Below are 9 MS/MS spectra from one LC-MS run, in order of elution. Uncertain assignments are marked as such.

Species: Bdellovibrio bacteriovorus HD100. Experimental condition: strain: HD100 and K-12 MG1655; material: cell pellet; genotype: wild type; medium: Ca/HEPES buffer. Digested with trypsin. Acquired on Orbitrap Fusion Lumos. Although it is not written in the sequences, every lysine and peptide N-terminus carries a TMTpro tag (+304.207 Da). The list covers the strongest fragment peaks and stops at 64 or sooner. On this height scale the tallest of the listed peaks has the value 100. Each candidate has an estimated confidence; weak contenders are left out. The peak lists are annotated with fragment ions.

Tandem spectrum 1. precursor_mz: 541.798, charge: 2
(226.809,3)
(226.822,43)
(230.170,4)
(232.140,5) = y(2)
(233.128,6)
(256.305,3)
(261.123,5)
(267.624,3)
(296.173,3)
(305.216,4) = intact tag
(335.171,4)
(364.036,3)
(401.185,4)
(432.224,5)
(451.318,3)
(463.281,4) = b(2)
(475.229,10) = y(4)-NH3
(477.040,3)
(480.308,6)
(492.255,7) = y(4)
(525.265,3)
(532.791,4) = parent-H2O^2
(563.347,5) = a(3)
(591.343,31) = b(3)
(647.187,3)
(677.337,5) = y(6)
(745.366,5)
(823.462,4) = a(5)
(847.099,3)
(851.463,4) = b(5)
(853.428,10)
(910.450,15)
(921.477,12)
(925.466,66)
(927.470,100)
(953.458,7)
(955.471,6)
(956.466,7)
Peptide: TGQPYGR
Chance of being right: 55%
Other candidates: other 45%

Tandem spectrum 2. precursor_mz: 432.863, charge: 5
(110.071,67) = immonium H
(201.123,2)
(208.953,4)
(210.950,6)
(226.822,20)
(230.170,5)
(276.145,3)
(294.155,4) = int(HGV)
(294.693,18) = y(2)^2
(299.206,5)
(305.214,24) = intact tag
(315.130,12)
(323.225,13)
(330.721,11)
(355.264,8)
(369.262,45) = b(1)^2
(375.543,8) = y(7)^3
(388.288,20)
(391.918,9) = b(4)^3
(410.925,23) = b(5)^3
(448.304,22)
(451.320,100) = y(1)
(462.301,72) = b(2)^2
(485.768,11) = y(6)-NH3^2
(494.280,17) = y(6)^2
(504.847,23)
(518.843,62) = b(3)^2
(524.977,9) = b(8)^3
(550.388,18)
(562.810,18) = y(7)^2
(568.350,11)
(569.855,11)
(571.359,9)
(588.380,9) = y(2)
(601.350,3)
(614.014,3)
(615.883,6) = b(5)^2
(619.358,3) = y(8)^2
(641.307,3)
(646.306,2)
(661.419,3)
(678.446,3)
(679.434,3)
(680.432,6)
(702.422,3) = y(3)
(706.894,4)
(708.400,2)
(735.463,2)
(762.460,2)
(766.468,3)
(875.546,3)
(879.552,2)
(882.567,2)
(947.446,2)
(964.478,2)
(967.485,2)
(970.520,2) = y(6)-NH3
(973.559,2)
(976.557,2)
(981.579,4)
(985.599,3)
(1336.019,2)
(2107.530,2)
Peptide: KWIHGVENHK
Chance of being right: 95%
Theoretical neutral mass: 2159.2785 Da
Matched intensity: 65%
Backbone bonds with an ion: 8 of 9

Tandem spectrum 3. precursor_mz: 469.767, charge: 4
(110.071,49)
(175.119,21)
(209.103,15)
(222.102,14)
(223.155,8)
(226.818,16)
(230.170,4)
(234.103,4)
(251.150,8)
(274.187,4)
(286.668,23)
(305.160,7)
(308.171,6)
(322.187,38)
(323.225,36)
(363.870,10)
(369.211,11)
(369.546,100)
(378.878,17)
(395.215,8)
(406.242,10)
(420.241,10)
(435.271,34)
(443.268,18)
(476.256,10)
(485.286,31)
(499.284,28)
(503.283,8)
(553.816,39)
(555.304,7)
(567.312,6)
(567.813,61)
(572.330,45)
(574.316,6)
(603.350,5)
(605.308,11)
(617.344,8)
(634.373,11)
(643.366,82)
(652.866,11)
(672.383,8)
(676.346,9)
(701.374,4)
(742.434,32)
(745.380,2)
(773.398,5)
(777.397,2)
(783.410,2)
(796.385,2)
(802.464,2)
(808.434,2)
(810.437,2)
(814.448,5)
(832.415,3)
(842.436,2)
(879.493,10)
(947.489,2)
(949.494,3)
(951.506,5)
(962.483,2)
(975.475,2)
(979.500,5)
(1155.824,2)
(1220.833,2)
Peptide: no reliable match

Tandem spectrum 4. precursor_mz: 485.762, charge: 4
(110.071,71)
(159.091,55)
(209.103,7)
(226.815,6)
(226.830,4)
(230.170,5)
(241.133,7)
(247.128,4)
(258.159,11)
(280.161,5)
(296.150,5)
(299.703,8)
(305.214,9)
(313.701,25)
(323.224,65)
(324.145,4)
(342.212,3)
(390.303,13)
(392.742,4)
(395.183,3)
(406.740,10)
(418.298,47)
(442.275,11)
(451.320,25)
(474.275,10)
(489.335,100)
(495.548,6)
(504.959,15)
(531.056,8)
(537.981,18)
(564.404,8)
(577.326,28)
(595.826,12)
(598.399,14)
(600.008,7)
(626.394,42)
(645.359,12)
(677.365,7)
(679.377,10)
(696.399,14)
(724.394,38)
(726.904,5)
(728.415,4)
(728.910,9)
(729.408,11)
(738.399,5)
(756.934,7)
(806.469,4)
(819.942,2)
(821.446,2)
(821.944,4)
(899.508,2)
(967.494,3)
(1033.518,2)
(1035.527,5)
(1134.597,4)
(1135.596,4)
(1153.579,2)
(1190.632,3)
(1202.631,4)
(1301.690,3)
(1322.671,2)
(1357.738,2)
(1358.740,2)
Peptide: none found

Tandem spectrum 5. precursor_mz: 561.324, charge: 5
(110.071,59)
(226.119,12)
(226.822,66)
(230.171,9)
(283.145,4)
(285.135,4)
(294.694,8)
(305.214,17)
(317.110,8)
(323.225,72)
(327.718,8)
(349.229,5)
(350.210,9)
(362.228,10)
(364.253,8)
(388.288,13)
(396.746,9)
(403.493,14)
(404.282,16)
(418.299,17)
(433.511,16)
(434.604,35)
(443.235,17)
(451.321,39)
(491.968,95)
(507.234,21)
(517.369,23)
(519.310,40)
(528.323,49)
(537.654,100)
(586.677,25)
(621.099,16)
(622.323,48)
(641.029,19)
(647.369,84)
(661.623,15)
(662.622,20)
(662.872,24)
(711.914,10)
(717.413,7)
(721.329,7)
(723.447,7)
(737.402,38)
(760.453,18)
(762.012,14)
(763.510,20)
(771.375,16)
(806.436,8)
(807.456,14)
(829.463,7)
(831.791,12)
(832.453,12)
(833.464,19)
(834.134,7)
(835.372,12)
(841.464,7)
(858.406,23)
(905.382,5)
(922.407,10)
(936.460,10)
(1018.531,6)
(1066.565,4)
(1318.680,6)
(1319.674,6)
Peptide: unknown
A peptide near this m/z would explain some peaks: VDQLSNDVNAM(+15.99)R (3+), giving y(4) 507.234, b(2) 519.310, b(3) 647.369, y(6) 721.329, b(4) 760.453, y(7) 835.372, y(8) 922.407

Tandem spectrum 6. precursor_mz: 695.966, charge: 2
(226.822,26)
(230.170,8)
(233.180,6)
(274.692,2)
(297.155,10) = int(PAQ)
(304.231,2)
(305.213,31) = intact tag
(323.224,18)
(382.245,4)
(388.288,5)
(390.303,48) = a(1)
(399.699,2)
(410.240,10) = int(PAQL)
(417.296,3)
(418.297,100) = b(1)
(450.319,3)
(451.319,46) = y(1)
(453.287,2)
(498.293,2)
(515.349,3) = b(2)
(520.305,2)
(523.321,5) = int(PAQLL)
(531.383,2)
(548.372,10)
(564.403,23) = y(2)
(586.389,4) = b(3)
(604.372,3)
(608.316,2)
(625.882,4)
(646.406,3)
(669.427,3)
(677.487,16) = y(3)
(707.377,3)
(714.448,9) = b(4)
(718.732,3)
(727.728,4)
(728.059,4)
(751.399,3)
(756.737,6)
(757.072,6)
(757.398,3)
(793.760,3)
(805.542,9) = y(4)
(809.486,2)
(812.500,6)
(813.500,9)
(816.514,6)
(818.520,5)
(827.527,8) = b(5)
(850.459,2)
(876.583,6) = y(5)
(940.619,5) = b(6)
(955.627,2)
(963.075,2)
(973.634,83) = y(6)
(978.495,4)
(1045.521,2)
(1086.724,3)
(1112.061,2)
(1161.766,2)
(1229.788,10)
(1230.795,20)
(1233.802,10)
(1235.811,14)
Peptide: IPAQLLK
Chance of being right: 99%
Theoretical neutral mass: 1389.9205 Da
Matched intensity: 62%
Backbone bonds with an ion: 6 of 6

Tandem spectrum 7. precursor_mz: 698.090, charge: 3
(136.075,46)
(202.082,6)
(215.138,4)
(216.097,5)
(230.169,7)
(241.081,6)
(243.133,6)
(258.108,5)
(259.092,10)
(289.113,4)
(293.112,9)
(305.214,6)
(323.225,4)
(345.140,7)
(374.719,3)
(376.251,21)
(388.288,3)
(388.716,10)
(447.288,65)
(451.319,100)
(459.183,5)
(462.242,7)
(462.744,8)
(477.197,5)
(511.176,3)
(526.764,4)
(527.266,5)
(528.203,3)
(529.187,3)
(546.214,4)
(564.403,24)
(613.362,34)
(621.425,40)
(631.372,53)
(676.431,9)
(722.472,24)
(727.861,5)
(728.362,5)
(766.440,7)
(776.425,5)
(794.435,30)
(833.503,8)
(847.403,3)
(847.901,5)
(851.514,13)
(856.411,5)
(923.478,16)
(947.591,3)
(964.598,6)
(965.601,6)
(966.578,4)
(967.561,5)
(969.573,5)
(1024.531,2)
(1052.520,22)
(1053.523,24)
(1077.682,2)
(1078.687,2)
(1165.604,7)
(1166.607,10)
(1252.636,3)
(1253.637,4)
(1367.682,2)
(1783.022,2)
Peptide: no reliable match
A peptide near this m/z would explain some peaks: AAPSYEELSNSQELLETGIK (4+), giving b(2) 447.288, y(1) 451.319, y(2) 564.403, y(3) 621.425, b(4) 631.372, y(4) 722.472, b(5) 794.435, y(5) 851.514, b(6) 923.478, y(6) 964.598, b(7) 1052.520, y(7) 1077.682, b(8) 1165.604, b(9) 1252.636

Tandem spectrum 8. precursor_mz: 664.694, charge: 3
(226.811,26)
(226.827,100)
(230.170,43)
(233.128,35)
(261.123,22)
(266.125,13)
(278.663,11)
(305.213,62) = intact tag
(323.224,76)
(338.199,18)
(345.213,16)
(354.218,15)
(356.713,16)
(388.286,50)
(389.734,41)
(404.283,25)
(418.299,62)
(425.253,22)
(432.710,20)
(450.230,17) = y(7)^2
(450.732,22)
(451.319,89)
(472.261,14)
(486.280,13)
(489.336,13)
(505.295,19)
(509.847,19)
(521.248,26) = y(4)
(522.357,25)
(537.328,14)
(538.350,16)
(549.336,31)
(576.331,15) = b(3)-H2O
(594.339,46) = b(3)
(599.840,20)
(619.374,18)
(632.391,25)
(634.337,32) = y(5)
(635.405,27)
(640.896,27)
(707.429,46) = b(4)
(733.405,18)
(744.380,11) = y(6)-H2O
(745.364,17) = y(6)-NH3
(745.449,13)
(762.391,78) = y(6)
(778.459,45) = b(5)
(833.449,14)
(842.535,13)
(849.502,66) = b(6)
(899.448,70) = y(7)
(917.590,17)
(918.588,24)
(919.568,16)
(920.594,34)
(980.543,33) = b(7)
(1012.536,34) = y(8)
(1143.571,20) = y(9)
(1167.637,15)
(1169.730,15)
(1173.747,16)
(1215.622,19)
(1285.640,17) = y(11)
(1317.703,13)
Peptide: STTLAAMIHQINMTR
Chance of being right: 99%
Theoretical neutral mass: 1991.0617 Da
Matched intensity: 34%
Backbone bonds with an ion: 9 of 14

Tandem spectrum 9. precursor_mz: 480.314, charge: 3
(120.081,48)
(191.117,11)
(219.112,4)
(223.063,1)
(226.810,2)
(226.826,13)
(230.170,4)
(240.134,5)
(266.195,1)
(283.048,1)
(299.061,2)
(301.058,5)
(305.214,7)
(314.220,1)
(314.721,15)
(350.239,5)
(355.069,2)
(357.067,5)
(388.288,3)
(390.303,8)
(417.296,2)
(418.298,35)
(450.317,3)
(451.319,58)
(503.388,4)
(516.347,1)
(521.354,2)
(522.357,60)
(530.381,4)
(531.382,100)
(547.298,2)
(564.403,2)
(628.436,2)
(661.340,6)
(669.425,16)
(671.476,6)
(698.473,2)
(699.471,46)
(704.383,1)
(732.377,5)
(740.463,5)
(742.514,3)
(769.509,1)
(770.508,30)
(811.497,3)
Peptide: not identified